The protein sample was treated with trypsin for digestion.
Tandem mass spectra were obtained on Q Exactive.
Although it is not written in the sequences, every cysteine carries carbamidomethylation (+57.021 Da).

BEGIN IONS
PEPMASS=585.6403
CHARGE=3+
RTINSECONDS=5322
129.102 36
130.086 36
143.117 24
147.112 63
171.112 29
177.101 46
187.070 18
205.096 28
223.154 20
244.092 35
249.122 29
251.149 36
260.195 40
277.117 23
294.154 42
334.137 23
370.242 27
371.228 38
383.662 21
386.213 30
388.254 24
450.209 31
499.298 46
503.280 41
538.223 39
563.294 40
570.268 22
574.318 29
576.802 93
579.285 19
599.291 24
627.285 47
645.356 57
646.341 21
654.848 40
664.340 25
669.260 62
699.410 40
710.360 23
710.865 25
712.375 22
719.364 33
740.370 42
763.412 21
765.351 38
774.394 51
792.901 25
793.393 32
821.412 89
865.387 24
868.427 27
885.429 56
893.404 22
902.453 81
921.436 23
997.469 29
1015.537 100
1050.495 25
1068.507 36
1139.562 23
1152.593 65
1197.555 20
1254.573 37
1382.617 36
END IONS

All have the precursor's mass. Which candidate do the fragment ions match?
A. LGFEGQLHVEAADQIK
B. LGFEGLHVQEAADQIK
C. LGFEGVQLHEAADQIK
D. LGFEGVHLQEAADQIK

Final answer: D, LGFEGVHLQEAADQIK. Totals of matched b and y ions: 12 for A, 13 for B, 14 for C and 17 for D.

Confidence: 0.99
Labelled peaks: 129.102 y1-H2O | 130.086 y1-NH3 | 143.117 a2 | 147.112 y1 | 171.112 b2 | 177.101 int. GF-CO | 187.070 int. EG | 205.096 int. GF | 223.154 int. HL-CO | 244.092 int. DQ | 249.122 int. FE-CO | 251.149 int. HL | 260.195 y2 | 277.117 int. FE | 294.154 int. GVH | 334.137 int. GFE | 370.242 y3-H2O | 371.228 y3-NH3 | 388.254 y3 | 503.280 y4 | 574.318 y5 | 576.802 y10 2+ | 645.356 y6 | 654.848 y12 2+ | 710.360 y13-H2O 2+ | 710.865 y13-H2O 2+ isotope | 712.375 a7 | 719.364 y13 2+ | 740.370 b7 | 774.394 y7 | 792.901 y14 2+ | 821.412 y15 2+ | 885.429 y8-NH3 | 902.453 y8 | 1015.537 y9 | 1152.593 y10